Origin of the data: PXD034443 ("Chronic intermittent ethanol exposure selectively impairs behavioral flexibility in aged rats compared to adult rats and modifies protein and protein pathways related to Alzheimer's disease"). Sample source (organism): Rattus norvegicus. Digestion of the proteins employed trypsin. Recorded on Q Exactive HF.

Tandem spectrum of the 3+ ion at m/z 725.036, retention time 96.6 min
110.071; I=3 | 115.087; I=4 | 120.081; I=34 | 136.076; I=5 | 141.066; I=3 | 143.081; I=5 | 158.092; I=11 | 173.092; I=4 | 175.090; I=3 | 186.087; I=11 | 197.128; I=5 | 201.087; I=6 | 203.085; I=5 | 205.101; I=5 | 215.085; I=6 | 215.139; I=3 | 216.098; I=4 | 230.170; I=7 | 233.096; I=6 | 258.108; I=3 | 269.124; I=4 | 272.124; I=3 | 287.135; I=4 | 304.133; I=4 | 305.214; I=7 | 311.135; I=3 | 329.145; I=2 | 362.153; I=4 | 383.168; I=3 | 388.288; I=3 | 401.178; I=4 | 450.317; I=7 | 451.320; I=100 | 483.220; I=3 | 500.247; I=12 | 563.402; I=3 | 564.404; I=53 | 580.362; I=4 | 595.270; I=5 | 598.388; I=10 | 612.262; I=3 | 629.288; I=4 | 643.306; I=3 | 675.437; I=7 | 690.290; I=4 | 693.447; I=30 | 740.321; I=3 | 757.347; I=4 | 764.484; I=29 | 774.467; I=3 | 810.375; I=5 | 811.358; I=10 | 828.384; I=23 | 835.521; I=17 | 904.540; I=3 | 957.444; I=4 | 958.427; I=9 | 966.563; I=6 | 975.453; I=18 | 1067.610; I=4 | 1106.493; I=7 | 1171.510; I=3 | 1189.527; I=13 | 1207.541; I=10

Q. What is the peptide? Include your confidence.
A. NATNVEQAFMTMAAEIK[TMTpro]
Estimated confidence: near certain, 99%

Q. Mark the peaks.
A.
115.087: int. AA-CO
120.081: immonium F
143.081: int. AA
158.092: a2
173.092: int. AT
175.090: int. MA-CO
186.087: b2
201.087: int. AE
203.085: int. MA
205.101: int. MT-CO
215.085: int. MT-H2O
216.098: int. TN
233.096: int. MT
258.108: int. EQ
269.124: b3-H2O
272.124: int. AAE
287.135: b3
304.133: int. TMA
305.214: whole tag
311.135: int. EQA-H2O
329.145: int. EQA
383.168: b4-H2O
401.178: b4
451.320: y1
483.220: b5-NH3
500.247: b5
564.404: y2
612.262: b6-NH3
629.288: b6
675.437: y3-H2O
693.447: y3
740.321: b7-NH3
757.347: b7
764.484: y4
810.375: b8-H2O
811.358: b8-NH3
828.384: b8
835.521: y5
957.444: b9-H2O
958.427: b9-NH3
966.563: y6
975.453: b9
1067.610: y7
1106.493: b10
1189.527: b11-H2O
1207.541: b11